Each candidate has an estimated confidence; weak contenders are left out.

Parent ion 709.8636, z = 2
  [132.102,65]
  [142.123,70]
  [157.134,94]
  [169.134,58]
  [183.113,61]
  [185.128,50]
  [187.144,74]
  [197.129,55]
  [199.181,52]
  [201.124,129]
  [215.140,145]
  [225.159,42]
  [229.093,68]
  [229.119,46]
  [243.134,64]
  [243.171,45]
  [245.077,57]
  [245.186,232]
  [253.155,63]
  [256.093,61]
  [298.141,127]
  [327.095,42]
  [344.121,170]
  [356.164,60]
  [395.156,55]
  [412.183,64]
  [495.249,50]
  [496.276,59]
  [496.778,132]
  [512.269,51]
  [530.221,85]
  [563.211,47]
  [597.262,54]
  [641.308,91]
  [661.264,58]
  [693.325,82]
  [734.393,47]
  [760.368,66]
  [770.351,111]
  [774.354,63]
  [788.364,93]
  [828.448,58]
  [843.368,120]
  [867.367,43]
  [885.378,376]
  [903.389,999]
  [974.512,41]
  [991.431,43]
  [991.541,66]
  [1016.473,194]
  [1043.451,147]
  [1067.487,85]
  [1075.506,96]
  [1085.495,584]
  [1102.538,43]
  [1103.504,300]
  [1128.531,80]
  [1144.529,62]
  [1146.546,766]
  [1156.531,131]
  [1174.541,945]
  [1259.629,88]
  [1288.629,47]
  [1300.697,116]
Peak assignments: y1 132.102; int. AI-CO 157.134; int. IS-H2O 183.113; int. AI 185.128; int. IS 201.124; a2 215.140; int. DI 229.119; b2 243.134; int. ED 245.077; y2 245.186; b3-H2O 356.164; b4-H2O 512.269; int. REED 530.221; b5-H2O 641.308; a6 760.368; b6-H2O 770.351; b6 788.364; b7-H2O 885.378; b7 903.389; b8 1016.473; a9 1075.506; b9-H2O 1085.495; b9 1103.504; a10 1146.546; b10-H2O 1156.531; b10 1174.541
Interpretation: EIMREEDISAIL, confident
Chemical formula: C60H103N15O22S
Share of listed intensity explained: 69%
Species: Caenorhabditis elegans
Precursor neutral mass: 1417.713 Da
Order not fixed by the main ion series: E1-I2, M3-E6

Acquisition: Organism(s): Caenorhabditis elegans. The protease here was chymotrypsin.